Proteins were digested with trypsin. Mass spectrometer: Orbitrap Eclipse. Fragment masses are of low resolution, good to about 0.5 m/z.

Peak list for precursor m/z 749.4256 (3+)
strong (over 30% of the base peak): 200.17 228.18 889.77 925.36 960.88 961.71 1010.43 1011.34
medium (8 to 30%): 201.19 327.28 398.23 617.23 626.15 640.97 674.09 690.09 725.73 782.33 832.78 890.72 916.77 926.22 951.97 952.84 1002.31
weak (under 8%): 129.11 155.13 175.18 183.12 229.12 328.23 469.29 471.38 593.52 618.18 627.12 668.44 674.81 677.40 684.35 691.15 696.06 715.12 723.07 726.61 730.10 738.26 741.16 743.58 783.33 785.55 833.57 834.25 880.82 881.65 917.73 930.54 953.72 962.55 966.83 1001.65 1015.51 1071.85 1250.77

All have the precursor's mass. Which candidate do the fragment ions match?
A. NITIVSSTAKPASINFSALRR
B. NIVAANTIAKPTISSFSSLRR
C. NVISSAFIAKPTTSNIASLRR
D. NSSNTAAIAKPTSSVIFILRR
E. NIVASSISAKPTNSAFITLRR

The answer is NIVAANTIAKPTISSFSSLRR, option B. Ion matches (b and y): 5 for A, 18 for B, 6 for C, 3 for D and 9 for E.

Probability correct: 99%
Explained peaks:
| m/z | ion |
|---|---|
| 960.88 | y(18)^2 |
| 1010.43 | y(19)^2 |
| 925.36 | y(17)^2 |
| 200.17 | a(2) |
| 889.77 | y(16)^2 |
| 228.18 | b(2) |
| 674.09 | y(19)^3 |
| 725.73 | y(13)^2 |
| 832.78 | y(15)^2 |
| 782.33 | y(14)^2 |
| 327.28 | b(3) |
| 640.97 | y(18)^3 |
| 626.15 | y(11)^2 |
| 951.97 | y(18)-H2O^2 or y(18)-NH3^2 |
| 690.09 | y(12)^2 |
| 398.23 | b(4) |
| 617.23 | y(17)^3 or y(11)-H2O^2 |
| 175.18 | y(1) |
| 743.58 | precursor-H2O^3 |
| 469.29 | b(5) |
| 1250.77 | y(11) |
| 684.35 | b(7) |